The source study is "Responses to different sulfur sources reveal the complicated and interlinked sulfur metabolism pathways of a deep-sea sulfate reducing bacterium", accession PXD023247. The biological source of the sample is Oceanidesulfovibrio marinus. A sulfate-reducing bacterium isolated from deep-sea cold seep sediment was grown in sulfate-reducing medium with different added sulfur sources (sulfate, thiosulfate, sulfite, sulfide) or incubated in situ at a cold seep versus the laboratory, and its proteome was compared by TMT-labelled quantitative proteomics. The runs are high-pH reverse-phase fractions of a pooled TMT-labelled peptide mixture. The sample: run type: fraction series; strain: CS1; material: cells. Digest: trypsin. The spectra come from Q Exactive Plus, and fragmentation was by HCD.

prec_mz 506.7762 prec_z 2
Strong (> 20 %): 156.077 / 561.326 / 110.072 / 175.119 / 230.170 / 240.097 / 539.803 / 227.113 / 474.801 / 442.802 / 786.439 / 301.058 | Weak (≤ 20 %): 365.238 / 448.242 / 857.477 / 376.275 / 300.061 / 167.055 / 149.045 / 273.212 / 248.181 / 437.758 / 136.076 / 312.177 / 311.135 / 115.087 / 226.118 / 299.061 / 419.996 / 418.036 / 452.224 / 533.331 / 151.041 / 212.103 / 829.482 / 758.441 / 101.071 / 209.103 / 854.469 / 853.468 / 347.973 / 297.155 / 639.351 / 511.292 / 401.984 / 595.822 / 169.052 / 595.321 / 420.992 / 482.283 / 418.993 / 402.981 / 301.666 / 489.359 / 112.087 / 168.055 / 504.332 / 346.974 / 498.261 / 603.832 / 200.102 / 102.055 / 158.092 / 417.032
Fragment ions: y1+ +H at 156.077, y2+ +A at 227.113, y4+ +PQ at 452.224, b2+ +[TMT6plex]-SM at 448.242, b3+ +L at 561.326, b5+ +PQ at 786.439, b6+ +A at 857.477, y2-H2O+ at 209.103, a3+ at 533.331, a5+ at 758.441, a6+ at 829.482, parent-NH3++ at 498.261, internal PQA at 297.155, immonium Q at 101.071, immonium H at 110.072, whole tag at 230.170
Best candidate: [TMT6plex]-SMLPQAH
How sure: probable, 85%
PTMs: a TMT 6/10/11-plex tag on the N-terminus
Chemical formula: C41[13C]4H74N11[15N]O12S
Error: +0.4 ppm
Matched intensity: 43%
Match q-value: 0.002
Precursor neutral mass: 1011.538 Da